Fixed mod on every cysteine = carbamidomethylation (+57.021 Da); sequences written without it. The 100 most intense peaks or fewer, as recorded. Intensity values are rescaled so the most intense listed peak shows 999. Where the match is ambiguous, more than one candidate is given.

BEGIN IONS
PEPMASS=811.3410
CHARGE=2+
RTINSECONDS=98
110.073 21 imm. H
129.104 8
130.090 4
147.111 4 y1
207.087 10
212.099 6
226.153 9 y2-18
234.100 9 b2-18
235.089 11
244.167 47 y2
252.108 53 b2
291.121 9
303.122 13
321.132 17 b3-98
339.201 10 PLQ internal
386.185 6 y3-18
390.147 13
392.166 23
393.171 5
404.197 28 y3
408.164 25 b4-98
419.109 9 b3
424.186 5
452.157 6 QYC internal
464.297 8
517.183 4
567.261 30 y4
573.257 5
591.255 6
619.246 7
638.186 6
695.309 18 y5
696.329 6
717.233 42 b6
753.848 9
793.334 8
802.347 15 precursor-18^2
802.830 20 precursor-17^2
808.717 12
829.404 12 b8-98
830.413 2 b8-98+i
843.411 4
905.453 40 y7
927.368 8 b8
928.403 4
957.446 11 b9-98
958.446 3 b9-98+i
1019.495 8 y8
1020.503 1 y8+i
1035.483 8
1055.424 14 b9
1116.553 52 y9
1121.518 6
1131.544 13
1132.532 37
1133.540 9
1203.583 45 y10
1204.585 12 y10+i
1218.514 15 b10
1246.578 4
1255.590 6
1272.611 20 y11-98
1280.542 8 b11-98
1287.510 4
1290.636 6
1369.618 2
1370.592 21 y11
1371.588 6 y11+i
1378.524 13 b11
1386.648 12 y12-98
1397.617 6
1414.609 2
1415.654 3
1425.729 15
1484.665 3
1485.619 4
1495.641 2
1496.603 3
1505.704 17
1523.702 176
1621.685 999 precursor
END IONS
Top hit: HNS[Phospho]SPNPLQYCPK
Chance of being right: 0.90
Lower-ranked matches: HNSS[Phospho]PNPLQYCPK (prob. 0.10)
The fragments leave the site open.
PTMs: phosphorylation on S3
Monoisotopic mass: 1620.6756 Da
Error: -5.0 ppm
Matched intensity: 77%
Backbone bonds with an ion: 10 of 12
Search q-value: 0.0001

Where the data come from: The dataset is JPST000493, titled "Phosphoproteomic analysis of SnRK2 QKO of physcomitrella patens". Sample details: organism: Physcomitrella patens. The enzyme used for digestion was trypsin. The spectra were recorded on TripleTOF 5600.